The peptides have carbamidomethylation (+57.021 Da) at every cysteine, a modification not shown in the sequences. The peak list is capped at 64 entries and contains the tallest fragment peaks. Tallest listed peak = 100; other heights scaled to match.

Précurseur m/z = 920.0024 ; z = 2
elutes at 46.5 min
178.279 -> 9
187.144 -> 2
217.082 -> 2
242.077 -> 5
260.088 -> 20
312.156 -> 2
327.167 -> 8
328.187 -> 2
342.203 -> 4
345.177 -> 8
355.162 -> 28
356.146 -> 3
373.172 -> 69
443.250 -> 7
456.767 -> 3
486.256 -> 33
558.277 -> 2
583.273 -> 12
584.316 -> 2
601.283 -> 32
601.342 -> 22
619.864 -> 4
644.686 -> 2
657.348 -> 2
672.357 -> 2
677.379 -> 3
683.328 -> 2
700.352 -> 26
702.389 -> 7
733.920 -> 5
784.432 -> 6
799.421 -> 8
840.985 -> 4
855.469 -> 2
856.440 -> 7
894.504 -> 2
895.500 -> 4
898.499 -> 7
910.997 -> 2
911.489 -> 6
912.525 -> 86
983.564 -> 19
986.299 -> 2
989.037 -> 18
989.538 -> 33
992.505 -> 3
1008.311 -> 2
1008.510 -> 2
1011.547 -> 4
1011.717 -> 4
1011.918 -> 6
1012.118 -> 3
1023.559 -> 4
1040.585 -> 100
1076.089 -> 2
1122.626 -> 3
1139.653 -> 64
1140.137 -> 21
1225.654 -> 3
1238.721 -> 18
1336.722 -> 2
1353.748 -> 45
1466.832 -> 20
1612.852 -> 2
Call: (carb)-DTIIDVVGAPLTPNSRK, probable, 85%
Calculated monoisotopic mass: 1837.9898 Da | Error: +0.3 ppm | Explained intensity: 82% | Backbone bonds with an ion: 11 of 16 | Order not fixed by the main ion series: P10-L11, P13-K17
Annotated peaks: 242.077 [b2-H2O]; 260.088 [b2]; 328.187 [int IDV]; 342.203 [int IID]; 345.177 [a3]; 355.162 [b3-H2O]; 373.172 [b3]; 443.250 [int TIID]; 456.767 [y8^2]; 486.256 [b4]; 583.273 [b5-H2O]; 584.316 [y5-NH3]; 601.283 [b5]; 601.342 [y5]; 619.864 [y12^2]; 672.357 [a6]; 677.379 [y13^2]; 700.352 [b6]; 702.389 [y6]; 733.920 [y14^2]; 799.421 [b7]; 840.985 [y16^2]; 856.440 [b8]; 895.500 [y8-NH3]; 910.997 [precursor-H2O^2]; 911.489 [precursor-NH3^2]; 912.525 [y8]; 983.564 [y9]; 1023.559 [y10-NH3]; 1040.585 [y10]; 1122.626 [y11-NH3]; 1139.653 [y11]; 1238.721 [y12]; 1336.722 [y13-NH3]; 1353.748 [y13]; 1466.832 [y14]

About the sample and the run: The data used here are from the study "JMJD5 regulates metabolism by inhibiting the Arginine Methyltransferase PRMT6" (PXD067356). Species in the dataset: Homo sapiens and Mus musculus. Conditions of this sample: genotype: JMJD5 catalytically dead mutant. The digest was prepared with trypsin. Fragment spectra were generated by HCD and measured on Orbitrap Fusion Lumos.